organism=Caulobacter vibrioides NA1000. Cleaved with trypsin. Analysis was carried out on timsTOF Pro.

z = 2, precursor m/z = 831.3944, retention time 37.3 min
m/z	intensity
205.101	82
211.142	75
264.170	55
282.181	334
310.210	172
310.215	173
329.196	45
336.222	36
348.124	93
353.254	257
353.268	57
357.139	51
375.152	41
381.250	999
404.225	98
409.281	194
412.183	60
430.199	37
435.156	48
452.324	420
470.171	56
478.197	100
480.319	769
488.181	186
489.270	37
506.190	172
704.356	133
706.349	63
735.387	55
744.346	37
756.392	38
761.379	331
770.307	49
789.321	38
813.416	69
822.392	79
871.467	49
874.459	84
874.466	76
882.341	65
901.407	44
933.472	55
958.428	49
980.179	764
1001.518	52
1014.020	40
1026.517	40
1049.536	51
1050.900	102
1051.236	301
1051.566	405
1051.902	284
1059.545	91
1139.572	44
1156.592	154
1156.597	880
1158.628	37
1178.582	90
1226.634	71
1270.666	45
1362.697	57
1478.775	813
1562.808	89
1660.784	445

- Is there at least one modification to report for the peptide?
  No modifications to list.

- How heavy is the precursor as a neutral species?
  Result 1660.774 Da; calc: (m/z − 1.00728) × 2.

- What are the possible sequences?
  TMDSAPGQLGPMFGPR
Probability: 0.99
Next best: none in contention

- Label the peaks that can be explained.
  761.379 y7; 488.181 b5-H2O; 506.190 b5; 1156.592 y11; 704.356 y6; 478.197 a5; 348.124 b3; 1059.545 y10; 874.459 y8; 205.101 a2; 822.392 parent-H2O^2+; 706.349 y14-H2O^2+; 958.428 b10; 770.307 b8-H2O; 435.156 b4; 329.196 y3; 1139.572 y11-NH3; 901.407 b9; 744.346 y7-NH3
Another precursor seems to contribute: APLVVPPDYALRPPAPGEPRPQELQPESAAR (4+), giving 282.181 b3; 381.250 b4; 404.225 y4; 480.319 b5; 871.467 y8; 1478.775 y13